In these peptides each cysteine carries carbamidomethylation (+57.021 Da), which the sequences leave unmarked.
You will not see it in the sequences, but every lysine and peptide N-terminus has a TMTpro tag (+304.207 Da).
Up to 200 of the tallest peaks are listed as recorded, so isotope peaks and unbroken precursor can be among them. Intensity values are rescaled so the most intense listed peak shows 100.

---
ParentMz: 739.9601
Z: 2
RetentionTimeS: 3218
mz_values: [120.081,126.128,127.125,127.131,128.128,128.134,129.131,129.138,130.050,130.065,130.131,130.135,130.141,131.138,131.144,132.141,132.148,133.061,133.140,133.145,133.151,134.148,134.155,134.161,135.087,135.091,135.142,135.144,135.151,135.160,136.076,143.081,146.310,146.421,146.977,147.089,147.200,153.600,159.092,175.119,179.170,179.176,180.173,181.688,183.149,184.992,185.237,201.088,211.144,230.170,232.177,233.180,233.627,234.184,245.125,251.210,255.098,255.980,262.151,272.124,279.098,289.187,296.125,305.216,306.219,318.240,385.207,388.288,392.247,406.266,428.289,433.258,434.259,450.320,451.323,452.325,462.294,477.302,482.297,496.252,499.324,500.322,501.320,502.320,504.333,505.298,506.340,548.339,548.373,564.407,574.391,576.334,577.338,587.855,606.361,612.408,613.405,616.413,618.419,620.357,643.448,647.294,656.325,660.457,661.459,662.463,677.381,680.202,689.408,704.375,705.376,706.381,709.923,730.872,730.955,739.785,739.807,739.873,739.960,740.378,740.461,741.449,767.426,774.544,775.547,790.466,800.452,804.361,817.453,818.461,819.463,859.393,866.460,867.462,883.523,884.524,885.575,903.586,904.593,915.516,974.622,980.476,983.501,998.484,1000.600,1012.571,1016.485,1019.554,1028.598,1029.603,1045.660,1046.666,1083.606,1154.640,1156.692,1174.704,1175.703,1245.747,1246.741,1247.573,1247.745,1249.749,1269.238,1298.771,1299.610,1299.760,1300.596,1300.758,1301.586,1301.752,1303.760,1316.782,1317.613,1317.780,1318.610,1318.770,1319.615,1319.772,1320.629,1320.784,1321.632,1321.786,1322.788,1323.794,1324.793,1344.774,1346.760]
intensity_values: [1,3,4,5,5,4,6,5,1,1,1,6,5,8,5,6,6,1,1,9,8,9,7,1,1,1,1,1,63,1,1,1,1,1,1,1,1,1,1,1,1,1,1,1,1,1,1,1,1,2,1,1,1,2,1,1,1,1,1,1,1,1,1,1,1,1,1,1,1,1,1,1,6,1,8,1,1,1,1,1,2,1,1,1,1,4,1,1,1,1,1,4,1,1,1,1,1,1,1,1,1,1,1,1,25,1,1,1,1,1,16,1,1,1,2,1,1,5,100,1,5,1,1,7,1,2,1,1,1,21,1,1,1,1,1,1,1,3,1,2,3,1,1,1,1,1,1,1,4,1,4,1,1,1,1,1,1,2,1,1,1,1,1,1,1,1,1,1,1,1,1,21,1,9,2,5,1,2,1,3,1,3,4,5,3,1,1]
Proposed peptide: EAAELPIK
Match probability: 0.99
Also possible: nothing close
Modifications: only the fixed ones
Molecular formula: C55[13C]14H117N11[15N]4O19
Mass error: +3.7 ppm
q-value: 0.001
From protein: Zinc transporter ZIP10 (Slc39a10, Q6P5F6)
Residues: 158-165
Observed mass: 1477.906 Da
Residues the ladder does not order: none
Fragment annotation: 739.960 -> p^2, 135.151 -> tag reporter, 661.459 -> y3, 818.461 -> b5, 705.376 -> b4, 133.145 -> tag reporter, 134.148 -> tag reporter, 131.138 -> tag reporter, 133.151 -> tag reporter, 451.323 -> y1, 134.155 -> tag reporter, 774.544 -> y4, 130.135 -> tag reporter, 434.259 -> b1, 132.141 -> tag reporter, 132.148 -> tag reporter, 129.131 -> tag reporter, 128.128 -> tag reporter, 127.131 -> tag reporter, 131.144 -> tag reporter, 129.138 -> tag reporter, 130.141 -> tag reporter, 740.461 -> p^2 M+1, 1028.598 -> b7, 128.134 -> tag reporter, 127.125 -> tag reporter, 576.334 -> b3, 1045.660 -> y7, 505.298 -> b2, 126.128 -> tag reporter, 974.622 -> y6, 903.586 -> y5, 730.955 -> p-H2O^2, 790.466 -> a5, 915.516 -> b6, 677.381 -> a4, 819.463 -> b5 M+1, 662.463 -> y3 M+1, 305.216 -> whole tag, 706.381 -> b4 M+1, 406.266 -> a1, 564.407 -> y2, 272.124 -> int. AAE, 1000.600 -> a7, 477.302 -> a2, 135.142 -> tag reporter, 775.547 -> y4 M+1, 452.325 -> y1 M+1, 885.575 -> y5-H2O, 548.339 -> a3, 135.160 -> tag reporter, 183.149 -> int. LP-CO, 1029.603 -> b7 M+1, 643.448 -> y3-H2O, 133.140 -> tag reporter, 130.131 -> tag reporter, 577.338 -> b3 M+1, 800.452 -> b5-H2O, 1046.666 -> y7 M+1, 211.144 -> int. LP, 135.144 -> tag reporter, 143.081 -> int. AA, 306.219 -> whole tag M+1, 134.161 -> tag reporter, 904.593 -> y5 M+1, 385.207 -> int. AAEL, 201.088 -> int. AE

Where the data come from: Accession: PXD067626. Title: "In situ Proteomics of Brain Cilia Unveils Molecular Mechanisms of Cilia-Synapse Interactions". organism=Mus musculus. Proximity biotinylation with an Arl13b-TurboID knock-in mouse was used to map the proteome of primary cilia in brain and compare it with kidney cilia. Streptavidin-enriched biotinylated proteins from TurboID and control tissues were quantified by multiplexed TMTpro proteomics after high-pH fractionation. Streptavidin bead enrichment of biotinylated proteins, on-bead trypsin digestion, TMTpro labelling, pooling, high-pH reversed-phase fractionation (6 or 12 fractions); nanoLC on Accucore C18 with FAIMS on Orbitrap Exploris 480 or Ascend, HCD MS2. Experimental condition: extract: streptavidin-enriched biotinylated proteins; fraction: fraction 4. Enzyme used for proteolysis: trypsin. Precursor fragmentation: HCD.